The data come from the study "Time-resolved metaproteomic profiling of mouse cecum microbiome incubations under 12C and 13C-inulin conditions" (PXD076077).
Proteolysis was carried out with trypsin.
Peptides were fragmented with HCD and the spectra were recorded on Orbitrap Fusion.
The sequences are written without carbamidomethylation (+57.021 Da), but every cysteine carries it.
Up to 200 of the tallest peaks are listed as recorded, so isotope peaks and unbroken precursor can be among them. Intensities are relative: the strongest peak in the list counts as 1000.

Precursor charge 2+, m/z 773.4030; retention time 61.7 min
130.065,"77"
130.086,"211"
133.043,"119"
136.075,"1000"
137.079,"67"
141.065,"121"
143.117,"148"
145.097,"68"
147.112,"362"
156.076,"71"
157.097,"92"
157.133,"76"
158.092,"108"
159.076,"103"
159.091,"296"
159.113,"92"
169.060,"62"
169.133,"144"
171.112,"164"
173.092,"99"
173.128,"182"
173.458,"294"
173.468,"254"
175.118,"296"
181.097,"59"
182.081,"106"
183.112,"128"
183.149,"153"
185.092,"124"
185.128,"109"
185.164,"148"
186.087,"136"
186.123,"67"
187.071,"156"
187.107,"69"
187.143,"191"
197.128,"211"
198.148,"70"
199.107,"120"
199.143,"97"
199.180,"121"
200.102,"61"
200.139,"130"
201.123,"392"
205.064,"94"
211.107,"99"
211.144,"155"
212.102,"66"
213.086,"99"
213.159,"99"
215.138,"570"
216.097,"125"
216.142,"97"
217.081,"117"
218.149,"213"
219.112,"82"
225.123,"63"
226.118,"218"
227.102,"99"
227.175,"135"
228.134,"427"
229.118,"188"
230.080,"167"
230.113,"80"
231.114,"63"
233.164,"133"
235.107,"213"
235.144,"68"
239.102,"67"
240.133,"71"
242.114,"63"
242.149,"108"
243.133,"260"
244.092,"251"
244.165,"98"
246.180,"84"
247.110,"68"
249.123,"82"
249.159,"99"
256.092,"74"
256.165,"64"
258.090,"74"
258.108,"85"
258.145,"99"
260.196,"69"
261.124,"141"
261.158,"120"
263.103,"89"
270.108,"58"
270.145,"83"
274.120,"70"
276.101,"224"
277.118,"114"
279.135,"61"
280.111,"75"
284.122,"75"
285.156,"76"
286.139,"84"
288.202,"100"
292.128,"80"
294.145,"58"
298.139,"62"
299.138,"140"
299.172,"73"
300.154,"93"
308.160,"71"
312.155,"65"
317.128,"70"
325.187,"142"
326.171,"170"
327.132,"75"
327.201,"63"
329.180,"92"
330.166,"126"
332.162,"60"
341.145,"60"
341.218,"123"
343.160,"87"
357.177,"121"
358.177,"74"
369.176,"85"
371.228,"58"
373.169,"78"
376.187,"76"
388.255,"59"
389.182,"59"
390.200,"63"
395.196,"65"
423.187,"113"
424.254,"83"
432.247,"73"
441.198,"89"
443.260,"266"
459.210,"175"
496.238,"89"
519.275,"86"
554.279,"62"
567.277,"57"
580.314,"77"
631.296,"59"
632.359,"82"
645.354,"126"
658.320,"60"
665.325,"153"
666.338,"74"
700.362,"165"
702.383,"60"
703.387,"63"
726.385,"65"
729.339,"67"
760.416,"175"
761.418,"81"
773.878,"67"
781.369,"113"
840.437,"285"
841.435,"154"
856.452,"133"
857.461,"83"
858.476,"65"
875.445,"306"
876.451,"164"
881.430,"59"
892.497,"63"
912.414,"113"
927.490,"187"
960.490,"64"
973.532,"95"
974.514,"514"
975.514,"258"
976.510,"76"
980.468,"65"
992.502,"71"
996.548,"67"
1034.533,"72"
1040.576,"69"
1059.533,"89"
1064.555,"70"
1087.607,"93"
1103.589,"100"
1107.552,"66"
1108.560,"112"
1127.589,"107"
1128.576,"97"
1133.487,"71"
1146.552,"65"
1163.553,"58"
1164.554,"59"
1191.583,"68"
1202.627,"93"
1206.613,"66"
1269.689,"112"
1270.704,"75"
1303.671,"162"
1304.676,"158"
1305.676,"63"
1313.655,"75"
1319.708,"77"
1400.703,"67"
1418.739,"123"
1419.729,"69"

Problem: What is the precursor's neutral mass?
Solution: 1544.791 Da, where the mass equals 2 times (m/z − 1.00728).

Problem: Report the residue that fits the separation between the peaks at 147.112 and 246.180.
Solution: That is a gap of 99.068, so it matches valine (V) (residue mass 99.068).

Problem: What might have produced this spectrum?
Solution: EITDIVDGAISGEVK - almost certain, 98%

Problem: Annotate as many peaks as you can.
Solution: y1 = 147.112, y2 = 246.180, y4 = 432.247, y5 = 519.275, y6 = 632.359, y8 = 760.416, y9 = 875.445, y10 = 974.514, y11 = 1087.607, y12 = 1202.627, y13 = 1303.671, b2 = 243.133, b4 = 459.210, y1-NH3 = 130.086, y14-NH3 2+ = 700.362, b2-H2O = 225.123, b3-H2O = 326.171, b4-H2O = 441.198, b5-H2O = 554.279, a2 = 215.138, ISG-H2O internal = 240.133, GAI internal = 242.149, DGA internal = 244.092, ISG internal = 258.145, GEV internal = 286.139, ITD-H2O internal = 312.155, GAIS internal = 329.180, ITD internal = 330.166, VDGA internal = 343.160, DGAI internal = 357.177, SGEV internal = 373.169, a2 iso1 = 216.142, y8 iso1 = 761.418, y9 iso1 = 876.451, y10 iso1 = 975.514, y10 iso2 = 976.510, y13 iso1 = 1304.676, y13 iso2 = 1305.676

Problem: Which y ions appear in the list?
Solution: y1, y2, y4, y5, y6, y8, y9, y10, y11, y12 and y13.

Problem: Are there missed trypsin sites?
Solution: No.